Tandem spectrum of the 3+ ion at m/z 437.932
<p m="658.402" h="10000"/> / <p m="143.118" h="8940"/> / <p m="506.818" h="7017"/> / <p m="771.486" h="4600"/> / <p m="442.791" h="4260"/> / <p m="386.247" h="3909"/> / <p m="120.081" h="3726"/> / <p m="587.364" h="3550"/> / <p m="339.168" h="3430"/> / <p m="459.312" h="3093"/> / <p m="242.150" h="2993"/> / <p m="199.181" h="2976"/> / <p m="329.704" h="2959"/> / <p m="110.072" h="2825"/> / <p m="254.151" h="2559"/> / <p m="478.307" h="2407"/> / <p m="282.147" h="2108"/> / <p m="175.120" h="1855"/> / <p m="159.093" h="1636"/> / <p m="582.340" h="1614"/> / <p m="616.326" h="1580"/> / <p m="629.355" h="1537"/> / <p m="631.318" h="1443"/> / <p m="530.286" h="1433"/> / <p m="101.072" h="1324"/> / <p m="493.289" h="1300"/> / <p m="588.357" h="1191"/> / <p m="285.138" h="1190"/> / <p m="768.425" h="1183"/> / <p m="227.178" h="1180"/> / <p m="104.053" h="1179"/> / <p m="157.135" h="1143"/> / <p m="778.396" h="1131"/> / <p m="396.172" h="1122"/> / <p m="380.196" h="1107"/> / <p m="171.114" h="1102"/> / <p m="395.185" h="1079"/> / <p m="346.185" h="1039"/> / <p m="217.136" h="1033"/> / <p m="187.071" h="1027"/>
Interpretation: EGIGALLAQGVKR
Est. probability: 99%
Runners-up: n/a
Modified residues: none
Intensity explained: 65%
Order not fixed by the main ion series: E1-G2, Q9-K12
Peak labels:
<p m="658.402" h="10000"/> "y6" / <p m="143.118" h="8940"/> "int(GI-CO)" / <p m="506.818" h="7017"/> "y10^2+" / <p m="771.486" h="4600"/> "y7" / <p m="442.791" h="4260"/> "y8^2+" / <p m="386.247" h="3909"/> "y7^2+" / <p m="120.081" h="3726"/> "n/a" / <p m="587.364" h="3550"/> "y5" / <p m="339.168" h="3430"/> "b4-H2O" / <p m="459.312" h="3093"/> "n/a" / <p m="242.150" h="2993"/> "int(IGA)" / <p m="199.181" h="2976"/> "int(LL-CO)" / <p m="329.704" h="2959"/> "y6^2+" / <p m="110.072" h="2825"/> "n/a" / <p m="254.151" h="2559"/> "n/a" / <p m="478.307" h="2407"/> "y9^2+" / <p m="282.147" h="2108"/> "b3-H2O" / <p m="175.120" h="1855"/> "y1" / <p m="159.093" h="1636"/> "n/a" / <p m="582.340" h="1614"/> "n/a" / <p m="616.326" h="1580"/> "n/a" / <p m="629.355" h="1537"/> "n/a" / <p m="631.318" h="1443"/> "n/a" / <p m="530.286" h="1433"/> "n/a" / <p m="101.072" h="1324"/> "imm Q" / <p m="493.289" h="1300"/> "n/a" / <p m="588.357" h="1191"/> "n/a" / <p m="285.138" h="1190"/> "n/a" / <p m="768.425" h="1183"/> "n/a" / <p m="227.178" h="1180"/> "int(LL)" / <p m="104.053" h="1179"/> "n/a" / <p m="157.135" h="1143"/> "n/a" / <p m="778.396" h="1131"/> "n/a" / <p m="396.172" h="1122"/> "n/a" / <p m="380.196" h="1107"/> "n/a" / <p m="171.114" h="1102"/> "int(GI)" / <p m="395.185" h="1079"/> "n/a" / <p m="346.185" h="1039"/> "n/a" / <p m="217.136" h="1033"/> "n/a" / <p m="187.071" h="1027"/> "b2"

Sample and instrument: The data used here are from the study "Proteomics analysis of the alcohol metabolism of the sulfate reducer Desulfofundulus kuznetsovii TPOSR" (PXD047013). Derived from Desulfofundulus sp. TPOSR. Sample details: strain: TPOSR (DSM 110707); genome: GCF_011393055.1; material: cells; treatment: lactate (20 mM) as electron donor; time: mid-exponential phase. For digestion, trypsin was used. Instrument: Orbitrap Exploris 480 (fragmentation by HCD).